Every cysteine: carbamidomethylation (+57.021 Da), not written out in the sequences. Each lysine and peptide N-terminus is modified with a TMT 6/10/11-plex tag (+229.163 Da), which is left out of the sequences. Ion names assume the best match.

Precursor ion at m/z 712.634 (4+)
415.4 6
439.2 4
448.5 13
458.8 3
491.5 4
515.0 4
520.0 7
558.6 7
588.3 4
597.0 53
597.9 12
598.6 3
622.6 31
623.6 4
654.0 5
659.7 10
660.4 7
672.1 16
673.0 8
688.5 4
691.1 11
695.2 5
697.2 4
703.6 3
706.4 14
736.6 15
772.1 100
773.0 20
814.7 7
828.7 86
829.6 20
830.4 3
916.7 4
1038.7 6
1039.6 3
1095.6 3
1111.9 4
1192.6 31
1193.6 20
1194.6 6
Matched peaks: [(1038.7, "y8"), (520.0, "y8++"), (1095.6, "y9"), (1192.6, "y10"), (597.0, "y10++"), (916.7, "b4"), (458.8, "b4++"), (558.6, "b6++"), (622.6, "b7++"), (672.1, "b8++"), (736.6, "b9++"), (772.1, "b10++"), (828.7, "b11++"), (1111.9, "b17++"), (688.5, "a2"), (1039.6, "y8 M+1"), (1193.6, "y10 M+1")]
Possible identities:
1) EKAEAQQVEALPGPSLDQWHR: 99%
Elemental formula: C120[13C]8H201N33[15N]2O38
Calculated mass: 2846.5081 Da
Intensity explained: 69%
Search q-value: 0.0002
Organism: Homo sapiens
Measured neutral mass: 2846.507 Da
Residues the ladder does not order: E1-E4, A5-Q6, P14-D17, Q18-R21

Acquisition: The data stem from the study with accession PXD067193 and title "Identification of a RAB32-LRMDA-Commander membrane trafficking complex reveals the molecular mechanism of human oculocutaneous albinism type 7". The sample material stems from Homo sapiens. The study identifies LRMDA as a Commander (Retriever) binding protein that links Commander to RAB32, and tests its role in melanosome biogenesis and oculocutaneous albinism type 7. GFP-trap interactomes of GFP-LRMDA (wild type and point mutants) versus GFP in RPE1-hTERT cells, and of GFP-VPS26C in MNT1 melanocytes, were quantified with TMT multiplexed proteomics. Conditions of this sample: material: GFP-trap pulldown from cultured cells; treatment: GFP-trap pull-down; method: TMT 10plex, high-pH fractionated, SPS-MS3, Proteome Discoverer result file. Digest: trypsin. Fragmentation type: CID. Fragment m/z values are accurate only to about 0.5.